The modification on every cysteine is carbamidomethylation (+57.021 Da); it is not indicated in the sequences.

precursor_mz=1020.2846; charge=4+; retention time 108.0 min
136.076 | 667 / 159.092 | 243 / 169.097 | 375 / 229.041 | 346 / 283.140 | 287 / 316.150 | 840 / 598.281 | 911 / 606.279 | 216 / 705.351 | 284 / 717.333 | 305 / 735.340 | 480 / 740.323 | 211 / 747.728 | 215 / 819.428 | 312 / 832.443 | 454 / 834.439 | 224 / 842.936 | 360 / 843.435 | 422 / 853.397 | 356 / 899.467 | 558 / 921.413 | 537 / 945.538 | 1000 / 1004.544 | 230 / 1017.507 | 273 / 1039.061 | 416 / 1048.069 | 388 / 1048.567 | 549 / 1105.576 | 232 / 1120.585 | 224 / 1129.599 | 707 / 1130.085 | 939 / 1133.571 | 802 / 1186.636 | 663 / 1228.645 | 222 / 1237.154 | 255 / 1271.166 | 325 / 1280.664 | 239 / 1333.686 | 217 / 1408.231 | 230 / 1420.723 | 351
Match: KDKAEFILPNGQEVDLPISYLTSVSSLIVWHPANPAE
Posterior probability: 90%
Modified residues: none; Formula: C187H289N45O57; Calculated mass: 4077.1099 Da; Error: -0.1 ppm; Matched intensity: 72%; Cleavages seen: 14 of 36; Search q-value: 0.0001; Source protein: Microtubule-associated protein 1B (MAP1B, P46821); Residues: 446-482; Measured neutral mass: 4077.109 Da; Stretches of unproven order: K1-I7, P9-D15, P17-I18, L21-V24, S26-L27, I28-V29, P32-N34, P35-E37
Peak labels: y3 (316.150), y6 (598.281), y7 (735.340), y8 (921.413), y10 (1133.571), y12 (1333.686), y13 (1420.723), b7 (832.443), b8 (945.538), b15(2+) (842.936), b16(2+) (899.467), b18(2+) (1004.544), b19(2+) (1048.069), b20(2+) (1129.599), y7-H2O (717.333), y11-H2O (1228.645), b19-H2O(2+) (1039.061), b20-H2O(2+) (1120.585), b23-H2O(2+) (1271.166), b26-NH3(2+) (1408.231), PA internal (169.097), PAN internal (283.140), Imm-Y (136.076), Imm-W (159.092), b15(2+) 13C (843.435), b19(2+) 13C (1048.567)

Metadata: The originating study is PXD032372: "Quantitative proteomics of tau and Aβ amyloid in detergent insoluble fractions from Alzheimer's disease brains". Material from Homo sapiens was analysed. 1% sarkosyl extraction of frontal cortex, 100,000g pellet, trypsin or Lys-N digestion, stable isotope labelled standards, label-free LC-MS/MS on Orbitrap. Sample details: material: frontal cortex; clinical group: Alzheimer's disease. enzyme=Lys-N. Precursors were fragmented using HCD; instrument: Orbitrap Eclipse.